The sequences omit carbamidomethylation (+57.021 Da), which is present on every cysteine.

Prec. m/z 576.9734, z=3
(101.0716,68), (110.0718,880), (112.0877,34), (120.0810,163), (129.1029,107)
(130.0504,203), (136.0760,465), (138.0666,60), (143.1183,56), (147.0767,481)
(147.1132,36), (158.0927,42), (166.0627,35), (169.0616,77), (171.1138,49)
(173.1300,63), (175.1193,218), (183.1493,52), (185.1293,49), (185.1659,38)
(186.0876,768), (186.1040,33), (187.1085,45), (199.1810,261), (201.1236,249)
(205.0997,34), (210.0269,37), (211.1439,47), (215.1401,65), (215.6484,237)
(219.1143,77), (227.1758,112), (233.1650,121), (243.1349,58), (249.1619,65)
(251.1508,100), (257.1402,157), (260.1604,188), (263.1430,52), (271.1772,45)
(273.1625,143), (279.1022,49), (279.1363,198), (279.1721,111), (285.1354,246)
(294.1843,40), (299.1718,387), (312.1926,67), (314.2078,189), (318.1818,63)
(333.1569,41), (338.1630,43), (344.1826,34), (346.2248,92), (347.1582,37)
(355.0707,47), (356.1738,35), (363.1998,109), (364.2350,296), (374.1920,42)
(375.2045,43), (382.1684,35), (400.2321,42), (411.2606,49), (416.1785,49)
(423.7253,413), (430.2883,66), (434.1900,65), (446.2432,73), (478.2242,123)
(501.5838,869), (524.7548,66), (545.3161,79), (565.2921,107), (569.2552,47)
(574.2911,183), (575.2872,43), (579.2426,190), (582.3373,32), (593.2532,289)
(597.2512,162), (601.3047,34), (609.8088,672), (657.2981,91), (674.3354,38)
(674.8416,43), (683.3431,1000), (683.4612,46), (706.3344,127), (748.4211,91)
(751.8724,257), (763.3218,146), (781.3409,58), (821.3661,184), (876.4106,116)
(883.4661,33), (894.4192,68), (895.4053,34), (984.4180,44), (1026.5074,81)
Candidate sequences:
#1 LLHFAVSDVSDDVRR, very high, 99%
Elemental formula: C75H121N23O24
Protein: 26S proteasome non-ATPase regulatory subunit 1 homolog (AXG93_2458s1040, A0A176VH78)
Residues: 709-723
Measured neutral mass: 1727.898 Da
Residues whose order the peaks leave open: S7-D8, S10-D11, V13-R14
Fragment assignments: 683.3431: y12++, 110.0718: imm(H), 501.5838: y13+++, 609.8088: y11++, 423.7253: y7++, 364.2350: b3, 199.1810: a2, 751.8724: y13++, 215.6484: y3++, 175.1193: y1, 574.2911: y10++, 120.0810: imm(F), 273.1625: y4++, 227.1758: b2, 346.2248: b3-H2O, 545.3161: y4, 524.7548: y9++, 430.2883: y3, 318.1818: internal-FAV, 674.8416: y12-H2O++ isotope, 158.0927: y1-NH3, 374.1920: y6++, 674.3354: y12-H2O++, 356.1738: internal-HFA, 112.0877: imm(R-NH3), 883.4661: b8, 582.3373: b5
Likely interfering peptide: YKTIEIYDIDDSTR/3 at m/z 577.95, with 363.1998: y3, 478.2242: y4, 593.2532: y5, 706.3344: y6, 748.4211: b6, 821.3661: y7

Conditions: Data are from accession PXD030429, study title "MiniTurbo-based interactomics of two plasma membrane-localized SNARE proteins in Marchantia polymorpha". organism=Marchantia polymorpha. Digestion: trypsin. Instrument: Q Exactive; fragmentation: HCD.